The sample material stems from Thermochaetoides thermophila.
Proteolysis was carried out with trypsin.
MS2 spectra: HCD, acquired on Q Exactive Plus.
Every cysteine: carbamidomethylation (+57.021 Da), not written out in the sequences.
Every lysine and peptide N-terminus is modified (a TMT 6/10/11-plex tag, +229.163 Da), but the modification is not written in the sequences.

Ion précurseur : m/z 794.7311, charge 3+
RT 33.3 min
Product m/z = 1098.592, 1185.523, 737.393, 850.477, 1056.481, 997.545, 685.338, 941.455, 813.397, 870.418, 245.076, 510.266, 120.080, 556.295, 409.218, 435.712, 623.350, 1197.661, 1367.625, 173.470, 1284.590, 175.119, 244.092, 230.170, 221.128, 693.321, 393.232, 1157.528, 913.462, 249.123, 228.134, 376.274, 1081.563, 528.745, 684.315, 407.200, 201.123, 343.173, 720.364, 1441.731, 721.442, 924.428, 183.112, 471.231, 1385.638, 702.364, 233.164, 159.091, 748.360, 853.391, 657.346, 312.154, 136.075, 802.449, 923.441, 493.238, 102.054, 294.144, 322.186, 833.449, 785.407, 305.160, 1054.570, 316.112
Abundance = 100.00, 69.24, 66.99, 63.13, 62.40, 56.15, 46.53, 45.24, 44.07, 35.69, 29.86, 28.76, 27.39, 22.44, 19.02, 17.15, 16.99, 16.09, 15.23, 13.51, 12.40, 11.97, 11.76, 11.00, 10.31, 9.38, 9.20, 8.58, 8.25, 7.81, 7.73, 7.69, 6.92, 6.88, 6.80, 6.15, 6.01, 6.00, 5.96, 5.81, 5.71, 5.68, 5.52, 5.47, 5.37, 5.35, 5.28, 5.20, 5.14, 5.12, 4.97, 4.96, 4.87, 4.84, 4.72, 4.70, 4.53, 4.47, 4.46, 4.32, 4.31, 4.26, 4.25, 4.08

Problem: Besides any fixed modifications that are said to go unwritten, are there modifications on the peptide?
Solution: None to report.

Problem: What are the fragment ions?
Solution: y9+ = 1098.592 | b8+ = 1185.523 | y6+ = 737.393 | y7+ = 850.477 | b7+ = 1056.481 | y8+ = 997.545 | b3+ = 685.338 | b6+ = 941.455 | b4+ = 813.397 | b5+ = 870.418 | internal DE = 245.076 | y4+ = 510.266 | immonium F = 120.080 | b2+ = 556.295 | y3+ = 409.218 | y5+ = 623.350 | y10+ = 1197.661 | b10-H2O+ = 1367.625 | b9+ = 1284.590 | y1+ = 175.119 | internal GAD = 244.092 | tag ion = 230.170 | internal TF-CO = 221.128 | b1+ = 393.232 | a8+ = 1157.528 | a6+ = 913.462 | internal TF = 249.123 | internal LN = 228.134 | y9-NH3+ = 1081.563 | internal VT = 201.123 | y6-NH3+ = 720.364 | y12+ = 1441.731 | b6-NH3+ = 924.428 | internal VT-H2O = 183.112 | b10+ = 1385.638 | b5-NH3+ = 853.391 | a3+ = 657.346 | immonium Y = 136.075 | b6-H2O+ = 923.441 | y4-NH3+ = 493.238 | immonium E = 102.054 | y2+ = 322.186 | y7-NH3+ = 833.449 | a4+ = 785.407 | y2-NH3+ = 305.160 | internal ADE = 316.112

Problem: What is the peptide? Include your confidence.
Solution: YYEQGADEVTFLNITSFR (prob. 99%)